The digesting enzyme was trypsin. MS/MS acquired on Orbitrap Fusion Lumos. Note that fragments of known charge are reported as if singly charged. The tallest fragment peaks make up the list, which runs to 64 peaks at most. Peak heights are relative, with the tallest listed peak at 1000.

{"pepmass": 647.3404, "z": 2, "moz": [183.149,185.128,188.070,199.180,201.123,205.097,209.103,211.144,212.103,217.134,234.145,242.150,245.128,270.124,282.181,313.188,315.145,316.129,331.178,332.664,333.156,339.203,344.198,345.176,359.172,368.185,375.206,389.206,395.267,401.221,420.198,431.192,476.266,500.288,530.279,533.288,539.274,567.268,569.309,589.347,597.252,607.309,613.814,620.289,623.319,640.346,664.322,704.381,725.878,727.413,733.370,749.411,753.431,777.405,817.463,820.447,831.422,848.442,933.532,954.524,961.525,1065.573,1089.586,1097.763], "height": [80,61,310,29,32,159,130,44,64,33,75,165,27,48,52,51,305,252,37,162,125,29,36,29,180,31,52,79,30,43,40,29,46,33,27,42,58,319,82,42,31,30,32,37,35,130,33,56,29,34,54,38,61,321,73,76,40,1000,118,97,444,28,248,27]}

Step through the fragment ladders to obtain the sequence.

The neutral mass calculated from the precursor m/z 647.3404 and charge 2+ is 1292.666 Da.

The y ions, taken from the C-terminus, build up from water plus a proton (19.018):
y1 205.097: +186.079 = W
y2 333.156: +128.059 = Q
y? 727.413: +394.257 = an unread stretch
What remains between the final y ion and the whole peptide (MH+)? 566.26 = an unread stretch

b ladder (N-terminus first), start = proton (1.007):
b2 209.103: +208.096 = a gap consistent with A + H
b4 420.198: +211.095 = a gap consistent with N + P
b5 567.268: +147.070 = F
b6 664.322: +97.054 = P
b7 777.405: +113.083 = L/I
b8 848.442: +71.037 = A
b9 961.525: +113.083 = L/I
b10 1089.586: +128.061 = Q
What is left from the last b ion to MH+ less water: 186.08 = W

These steps get as far as <208.096><211.095>FPLALQW, leaving the gaps open. Mass does not tell L from I, so L stands for either.

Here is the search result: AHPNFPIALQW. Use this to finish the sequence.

208.096 Da is AH, whose residues add up to 208.096.
211.095 Da is PN, whose residues add up to 211.096.
Whole peptide: calculated 1292.667 Da, measured 1292.666.

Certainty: confident, 99%
Fragment assignments:
internal PI-CO: 183.149
internal IA: 185.128
y1: 205.097
b2: 209.103
internal PI: 211.144
internal PN: 212.103
internal FP-CO: 217.134
internal LQ: 242.150
internal FP: 245.128
internal PIA: 282.181
internal ALQ: 313.188
y2-H2O: 315.145
y2-NH3: 316.129
b6++: 332.664
y2: 333.156
internal PNF: 359.172
b7++: 389.206
internal PIAL: 395.267
b4: 420.198
a5: 539.274
b5: 567.268
internal PNFPI: 569.309
internal PNFPIA: 640.346
b6: 664.322
y6: 727.413
a7: 749.411
b7: 777.405
a8: 820.447
b8-NH3: 831.422
b8: 848.442
a9: 933.532
b9: 961.525
b10: 1089.586